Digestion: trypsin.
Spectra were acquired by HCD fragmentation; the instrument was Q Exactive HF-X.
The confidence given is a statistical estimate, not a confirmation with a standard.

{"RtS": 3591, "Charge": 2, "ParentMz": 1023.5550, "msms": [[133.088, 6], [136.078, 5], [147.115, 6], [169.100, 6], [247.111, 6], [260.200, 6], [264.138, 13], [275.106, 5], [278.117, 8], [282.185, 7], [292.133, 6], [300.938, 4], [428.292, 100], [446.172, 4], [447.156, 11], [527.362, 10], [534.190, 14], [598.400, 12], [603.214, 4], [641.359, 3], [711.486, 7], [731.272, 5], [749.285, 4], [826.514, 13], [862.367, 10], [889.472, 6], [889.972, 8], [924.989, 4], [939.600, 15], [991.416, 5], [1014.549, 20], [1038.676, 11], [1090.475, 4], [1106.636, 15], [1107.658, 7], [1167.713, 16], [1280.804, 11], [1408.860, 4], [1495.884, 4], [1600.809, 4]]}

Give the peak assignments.
147.115 y1 +K
260.200 y2 +I
428.292 y4 +PA
527.362 y5 +V
598.400 y6 +A
711.486 y7 +I
826.514 y8 +D
939.600 y9 +I
1038.676 y10 +V
1167.713 y11 +E
1280.804 y12 +L
1408.860 y13 +Q
1495.884 y14 +S
292.133 b2 +QY
275.106 b2-NH3
446.172 b4-H2O
447.156 b4-NH3
534.190 b5-NH3
749.285 b7-NH3
862.367 b8-NH3
991.416 b9-NH3
1090.475 b10-NH3
1600.809 b15-H2O
264.138 a2
1014.549 precursor-H2O^2
169.100 internal PA
282.185 internal PAI
136.078 immonium Y

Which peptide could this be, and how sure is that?
  QYGDSSQLEVIDIAVPAIK: 99%

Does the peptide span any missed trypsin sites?
There are none.

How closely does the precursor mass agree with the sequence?
Error +13.4 ppm vs. calculated m/z 1023.5413.